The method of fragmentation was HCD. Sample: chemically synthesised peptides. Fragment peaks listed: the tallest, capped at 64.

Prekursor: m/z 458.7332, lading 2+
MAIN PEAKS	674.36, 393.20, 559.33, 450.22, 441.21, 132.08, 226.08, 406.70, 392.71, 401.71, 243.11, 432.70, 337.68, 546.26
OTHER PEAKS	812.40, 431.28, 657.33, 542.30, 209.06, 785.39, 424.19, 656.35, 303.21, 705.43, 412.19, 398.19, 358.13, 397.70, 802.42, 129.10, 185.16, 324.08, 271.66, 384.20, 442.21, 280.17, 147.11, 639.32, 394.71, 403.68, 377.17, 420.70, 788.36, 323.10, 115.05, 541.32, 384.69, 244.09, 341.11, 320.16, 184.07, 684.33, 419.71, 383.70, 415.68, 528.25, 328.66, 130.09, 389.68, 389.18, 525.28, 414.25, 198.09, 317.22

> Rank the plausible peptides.
- NQDQQRK, high

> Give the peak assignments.
m/z 129.10: y1-H2O+
m/z 130.09: y1-NH3+
m/z 147.11: y1+
m/z 226.08: b2-NH3+
m/z 243.11: b2+
m/z 244.09: int(QD)
m/z 271.66: y4-NH3++
m/z 280.17: y4++
m/z 303.21: y2+
m/z 337.68: y5++
m/z 341.11: b3-NH3+
m/z 358.13: b3+
m/z 377.17: b6-NH3++
m/z 392.71: y6-H2O++
m/z 393.20: y6-NH3++
m/z 401.71: y6++
m/z 450.22: prec-NH3++
m/z 528.25: int(DQQR)
m/z 541.32: y4-H2O+
m/z 542.30: y4-NH3+
m/z 559.33: y4+
m/z 656.35: y5-H2O+
m/z 657.33: y5-NH3+
m/z 674.36: y5+
m/z 785.39: y6-NH3+
m/z 802.42: y6+

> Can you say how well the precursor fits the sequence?
The calculated m/z is 458.7334, so the error is -0.4 ppm.

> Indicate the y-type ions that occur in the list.
y1, y2, y4, y5 and y6.

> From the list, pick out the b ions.
b2 and b3.

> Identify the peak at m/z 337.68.
m/z 337.68 is due to y5++, that is, the last 5 residues (DQQRK), charge 2+.